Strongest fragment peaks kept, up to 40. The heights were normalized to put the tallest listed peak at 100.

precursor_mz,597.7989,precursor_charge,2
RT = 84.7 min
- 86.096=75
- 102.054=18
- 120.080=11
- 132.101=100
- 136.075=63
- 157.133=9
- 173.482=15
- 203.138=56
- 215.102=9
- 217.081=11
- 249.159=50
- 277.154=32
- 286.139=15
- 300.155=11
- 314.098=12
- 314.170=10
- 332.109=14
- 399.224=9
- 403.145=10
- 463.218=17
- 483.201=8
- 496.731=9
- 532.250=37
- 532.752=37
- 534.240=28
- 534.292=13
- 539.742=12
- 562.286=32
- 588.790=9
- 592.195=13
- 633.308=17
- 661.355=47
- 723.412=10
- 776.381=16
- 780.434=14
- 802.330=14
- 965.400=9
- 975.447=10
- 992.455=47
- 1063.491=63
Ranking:
1. YLADVVDSEAL	99%
Mods: none | Molecular formula: C53H83N11O20 | Precursor error: +1.4 ppm | Matched intensity: 79% | Cleavages seen: 7 of 10 | Species: Homo sapiens | Precursor neutral mass: 1193.583 Da
Identified fragments: 132.101 y1, 86.096 imm. L/I, 136.075 imm. Y, 1063.491 b10, 203.138 y2, 249.159 a2, 661.355 b6, 992.455 b9, 562.286 b5, 277.154 b2, 534.240 y5, 102.054 imm. E, 463.218 b4, 633.308 y6, 776.381 b7, 286.139 int ADV, 332.109 int DSE, 534.292 a5, 314.098 int DSE-H2O, 300.155 int LAD, 217.081 int SE, 403.145 int DSEA, 314.170 y3-H2O, 399.224 int LADV, 215.102 int DV, 588.790 precursor-H2O 2+

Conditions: Origin (species): Homo sapiens. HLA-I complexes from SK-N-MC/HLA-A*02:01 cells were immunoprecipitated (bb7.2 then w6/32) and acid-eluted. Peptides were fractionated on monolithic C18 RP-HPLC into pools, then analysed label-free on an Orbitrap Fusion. Experimental condition: run type: fraction series; strain: SK-N-MC expressing HLA-A*02:01; material: cells; health: Ewing sarcoma; treatment: interferon gamma; dose: 100 IU/mL; time: 24 h; extract: HLA class I peptides (bb7.2 immunoprecipitation); fraction: 2. There was no protease digestion in this experiment. How were the spectra acquired? On Orbitrap Fusion, using HCD.